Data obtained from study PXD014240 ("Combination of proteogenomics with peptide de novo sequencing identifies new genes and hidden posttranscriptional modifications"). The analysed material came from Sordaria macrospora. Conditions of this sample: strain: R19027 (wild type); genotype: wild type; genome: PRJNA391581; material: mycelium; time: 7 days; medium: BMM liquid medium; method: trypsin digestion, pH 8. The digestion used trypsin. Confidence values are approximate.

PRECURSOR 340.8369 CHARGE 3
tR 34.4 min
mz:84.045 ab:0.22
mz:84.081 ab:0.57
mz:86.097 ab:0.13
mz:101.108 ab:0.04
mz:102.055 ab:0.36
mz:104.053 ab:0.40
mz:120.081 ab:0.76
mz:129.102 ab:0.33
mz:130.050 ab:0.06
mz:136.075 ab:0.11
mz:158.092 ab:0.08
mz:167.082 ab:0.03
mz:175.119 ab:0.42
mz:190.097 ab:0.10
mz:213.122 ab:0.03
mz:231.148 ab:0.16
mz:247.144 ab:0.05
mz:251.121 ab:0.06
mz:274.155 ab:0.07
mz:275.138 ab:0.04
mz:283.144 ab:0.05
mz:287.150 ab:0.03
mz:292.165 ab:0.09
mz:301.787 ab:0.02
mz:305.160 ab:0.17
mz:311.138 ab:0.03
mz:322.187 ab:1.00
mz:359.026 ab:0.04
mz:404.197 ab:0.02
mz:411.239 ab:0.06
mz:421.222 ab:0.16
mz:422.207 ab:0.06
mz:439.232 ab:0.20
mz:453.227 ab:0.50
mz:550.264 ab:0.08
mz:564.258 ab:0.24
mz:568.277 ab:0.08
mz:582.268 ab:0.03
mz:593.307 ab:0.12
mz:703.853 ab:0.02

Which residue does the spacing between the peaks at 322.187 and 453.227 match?
Observed 131.040, residue mass 131.040, matched to methionine (M).

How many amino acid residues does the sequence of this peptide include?
The peptide has 7 residues.

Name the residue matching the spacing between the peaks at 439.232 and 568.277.
The two peaks differ by 129.045; this matches glutamate (E), residue mass 129.043.

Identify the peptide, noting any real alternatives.
KYFEMFR
Assignment confidence: 0.99

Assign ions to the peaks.
84.05 → immonium E-H2O
84.08 → immonium K-NH3
101.11 → a1+
102.06 → immonium E
104.05 → immonium M
120.08 → immonium F
136.08 → immonium Y
158.09 → y1-NH3+
175.12 → y1+
274.16 → b2-H2O+
275.14 → b2-NH3+
283.14 → YF-CO internal
292.17 → b2+
305.16 → y2-NH3+
311.14 → YF internal
322.19 → y2+
411.24 → a3+
421.22 → b3-H2O+
422.21 → b3-NH3+
439.23 → b3+
453.23 → y3+
550.26 → b4-H2O+
564.26 → y4-H2O+
568.28 → b4+
582.27 → y4+

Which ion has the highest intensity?
Assignment for m/z 322.187: y2+, i.e. the last 2 residues (FR), charge 1+.

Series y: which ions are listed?
y1, y2, y3 and y4.

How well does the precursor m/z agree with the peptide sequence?
m/z (calc) = 340.8372; error = -1.0 ppm.

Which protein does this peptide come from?
G domain-containing protein (SMACR_05289, A0A8S8ZJY5), residues 67 to 73.